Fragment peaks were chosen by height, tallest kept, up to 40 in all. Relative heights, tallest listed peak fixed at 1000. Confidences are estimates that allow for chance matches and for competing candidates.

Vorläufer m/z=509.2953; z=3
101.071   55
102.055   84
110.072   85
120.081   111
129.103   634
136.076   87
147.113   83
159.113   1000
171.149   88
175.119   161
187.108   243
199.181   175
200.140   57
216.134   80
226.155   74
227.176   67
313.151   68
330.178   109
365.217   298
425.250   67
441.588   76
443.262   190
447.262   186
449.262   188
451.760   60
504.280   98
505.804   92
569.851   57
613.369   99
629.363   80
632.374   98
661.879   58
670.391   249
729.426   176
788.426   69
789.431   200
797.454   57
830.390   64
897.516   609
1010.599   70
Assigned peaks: 102.06 E immonium; 159.11 a2; 175.12 y1; 187.11 b2; 216.13 int SK; 226.16 int PK; 330.18 int NSK; 365.22 y6^2+; 443.26 int NSKI; 447.26 y12^3+; 449.26 y8^2+; 504.28 y4; 505.80 y9^2+; 569.85 y10^2+; 613.37 y11^2+; 629.36 b6; 632.37 y5; 661.88 y12-NH3^2+; 670.39 y12^2+; 729.43 y6; 797.45 b8; 897.52 y8; 1010.60 y9
Likeliest peptide: SVNSKIPAPKESLR (prob. 99%)
Modified residues: none
Elemental formula: C66H116N20O21
Monoisotopic mass: 1524.8624 Da
Error: +1.1 ppm
Protein match: Kinesin-like protein KIF2C (KIF2C, Q99661)
Position in protein: 95-108
Species: Homo sapiens
Measured neutral mass: 1524.864 Da
Residues whose order the peaks leave open: S1-V2, P7-A8, E11-L13

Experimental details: Sample from Homo sapiens. Experimental condition: strain: K562; material: cytoplasmic fraction; extract: total protein; method: nanoLC-MS/MS Q Exactive Plus, data-dependent. Proteins were digested with trypsin. The technique used to fragment the peptides was HCD.